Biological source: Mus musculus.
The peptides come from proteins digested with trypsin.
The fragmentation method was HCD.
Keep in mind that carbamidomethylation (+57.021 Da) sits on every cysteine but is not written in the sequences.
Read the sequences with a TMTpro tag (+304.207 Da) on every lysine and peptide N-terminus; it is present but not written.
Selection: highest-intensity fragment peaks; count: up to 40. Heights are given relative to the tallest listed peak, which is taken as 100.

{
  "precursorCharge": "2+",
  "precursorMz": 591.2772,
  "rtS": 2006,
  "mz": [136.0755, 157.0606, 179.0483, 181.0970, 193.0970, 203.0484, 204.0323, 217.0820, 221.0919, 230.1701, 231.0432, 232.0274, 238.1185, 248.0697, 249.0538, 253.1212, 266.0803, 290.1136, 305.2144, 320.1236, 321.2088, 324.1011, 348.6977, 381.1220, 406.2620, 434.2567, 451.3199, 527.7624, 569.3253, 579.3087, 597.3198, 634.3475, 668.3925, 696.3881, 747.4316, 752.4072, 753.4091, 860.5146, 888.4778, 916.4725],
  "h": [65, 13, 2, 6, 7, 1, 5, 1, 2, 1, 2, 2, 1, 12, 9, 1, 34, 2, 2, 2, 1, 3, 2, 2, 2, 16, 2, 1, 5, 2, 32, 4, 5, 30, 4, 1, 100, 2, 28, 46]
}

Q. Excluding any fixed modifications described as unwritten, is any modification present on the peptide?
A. No, there is none to report.

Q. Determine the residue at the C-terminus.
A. Serine, written S.

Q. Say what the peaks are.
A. 266.0803 y2+ +CS, 434.2567 b1+ +E, 597.3198 b2+ +Y, 696.3881 b3+ +V, 753.4091 b4+ +G, 916.4725 b5+ +Y, 248.0697 y2-H2O+, 579.3087 b2-H2O+, 406.2620 a1+, 569.3253 a2+, 668.3925 a3+, 888.4778 a5+, 193.0970 int. GY-CO, 221.0919 int. GY, 324.1011 int. YC, 381.1220 int. GYC, 136.0755 Y immonium, 305.2144 tag ion

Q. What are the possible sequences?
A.
1) EYVGYCS (0.95)

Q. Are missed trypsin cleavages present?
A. Missed sites: 0.

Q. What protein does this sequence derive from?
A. Mitochondrial chaperone BCS1 (Bcs1l, Q9CZP5), residues 351 to 357.

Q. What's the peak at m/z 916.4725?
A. You are looking at b5+ at m/z 916.4725, which corresponds to the first 5 residues (EYVGY), charge 1+.